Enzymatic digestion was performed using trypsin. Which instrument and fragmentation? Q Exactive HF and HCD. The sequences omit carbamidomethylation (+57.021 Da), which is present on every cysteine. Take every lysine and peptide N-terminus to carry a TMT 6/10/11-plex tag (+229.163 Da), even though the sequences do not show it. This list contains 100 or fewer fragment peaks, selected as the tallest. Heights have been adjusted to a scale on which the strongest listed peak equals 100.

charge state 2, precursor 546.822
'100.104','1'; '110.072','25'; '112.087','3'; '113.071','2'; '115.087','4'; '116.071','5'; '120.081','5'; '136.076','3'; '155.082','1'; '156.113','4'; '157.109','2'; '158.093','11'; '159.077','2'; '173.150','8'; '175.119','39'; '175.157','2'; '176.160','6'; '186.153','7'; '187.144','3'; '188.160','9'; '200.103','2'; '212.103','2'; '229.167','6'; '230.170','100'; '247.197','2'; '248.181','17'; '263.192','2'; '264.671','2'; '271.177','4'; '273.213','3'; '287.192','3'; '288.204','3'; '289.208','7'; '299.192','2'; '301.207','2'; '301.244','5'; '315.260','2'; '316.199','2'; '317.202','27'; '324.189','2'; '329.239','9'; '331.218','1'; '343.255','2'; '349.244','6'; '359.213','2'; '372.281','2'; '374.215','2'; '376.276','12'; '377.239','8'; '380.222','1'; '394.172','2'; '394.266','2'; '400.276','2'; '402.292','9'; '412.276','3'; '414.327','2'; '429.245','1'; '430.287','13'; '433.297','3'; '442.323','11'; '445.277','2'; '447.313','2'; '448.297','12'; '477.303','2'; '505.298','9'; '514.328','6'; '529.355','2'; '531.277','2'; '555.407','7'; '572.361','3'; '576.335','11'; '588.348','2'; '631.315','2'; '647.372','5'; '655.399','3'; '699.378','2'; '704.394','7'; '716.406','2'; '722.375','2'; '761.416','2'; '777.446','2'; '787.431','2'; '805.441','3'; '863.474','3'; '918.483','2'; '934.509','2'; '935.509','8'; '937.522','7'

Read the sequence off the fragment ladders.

The precursor, m/z 546.822 with charge state 2+, has neutral mass 1091.629 Da.

Starting from water plus a proton (19.018), the y series reads from the C-terminus:
y1 175.119: +156.101 = R
y2 288.204: +113.085 = L/I
y 588.348: +300.144 = an unresolved gap
y 716.406: +128.058 = Q
From the final y ion to the whole peptide (MH+): 376.23 = F with the terminal +229.16

Starting from a proton (1.007), the b series reads from the N-terminus:
b1 377.239: +376.232 = F with the terminal +229.16
b2 505.298: +128.059 = Q
b3 576.335: +71.037 = A
b4 647.372: +71.037 = A
b5 704.394: +57.022 = G
b6 805.441: +101.047 = T
The last b ion falls 269.19 short of MH+ minus water, which corresponds to a mass that would fit L/I + R

Matched peptide: FQAAGTIR. Calculated mass: 1091.629 Da. The masses do not tell L from I, so that choice is not read from the ladders.

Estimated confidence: high, 99%
Annotated peaks: Imm-R-NH3 112.087, Imm-F 120.081, y1-H2O 157.109, y1-NH3 158.093, y1 175.119, internal AAG 200.103, tag ion 230.170, y2-NH3 271.177, y2 288.204, a1 349.244, b1 377.239, y4-NH3 429.245, a2 477.303, b2 505.298, b3 576.335, y6 588.348, b4 647.372, y7-NH3 699.378, b5 704.394, y7 716.406, a6 777.446, b6-H2O 787.431, b6 805.441